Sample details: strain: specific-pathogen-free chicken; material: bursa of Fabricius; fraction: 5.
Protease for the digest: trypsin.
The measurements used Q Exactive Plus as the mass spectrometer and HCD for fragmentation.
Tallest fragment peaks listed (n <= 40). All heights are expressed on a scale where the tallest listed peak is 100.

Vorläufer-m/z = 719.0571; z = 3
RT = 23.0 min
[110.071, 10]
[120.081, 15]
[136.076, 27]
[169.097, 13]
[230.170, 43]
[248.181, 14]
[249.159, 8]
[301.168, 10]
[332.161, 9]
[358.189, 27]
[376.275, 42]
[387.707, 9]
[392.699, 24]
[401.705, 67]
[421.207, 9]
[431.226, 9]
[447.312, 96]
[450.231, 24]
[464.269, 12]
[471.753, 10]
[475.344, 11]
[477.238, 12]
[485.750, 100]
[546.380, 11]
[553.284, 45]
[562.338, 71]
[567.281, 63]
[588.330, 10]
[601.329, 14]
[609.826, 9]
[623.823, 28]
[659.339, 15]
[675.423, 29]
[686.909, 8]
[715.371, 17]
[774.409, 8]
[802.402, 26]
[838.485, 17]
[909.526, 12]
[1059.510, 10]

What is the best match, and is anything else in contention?
(tmt)-AYHNSPAYLAYIN(deam)AK(tmt), probability 99%

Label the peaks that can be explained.
| m/z | ion |
|---|---|
| 485.750 | b7++ |
| 447.312 | y2+ |
| 562.338 | y3+ |
| 401.705 | b5++ |
| 567.281 | b8++ |
| 230.170 | tag ion |
| 376.275 | y1+ |
| 675.423 | y4+ |
| 623.823 | b9++ |
| 136.076 | Y immonium |
| 358.189 | b4++ |
| 802.402 | b5+ |
| 450.231 | b6++ |
| 392.699 | b5-H2O++ |
| 838.485 | y5+ |
| 715.371 | b4+ |
| 659.339 | b10++ |
| 601.329 | b3+ |
| 169.097 | internal PA |
| 909.526 | y6+ |
| 464.269 | b2+ |
| 477.238 | b7-NH3++ |
| 301.168 | b3++ |
| 110.071 | H immonium |
| 332.161 | internal PAY |
| 774.409 | a5+ |

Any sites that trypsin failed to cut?
None were missed.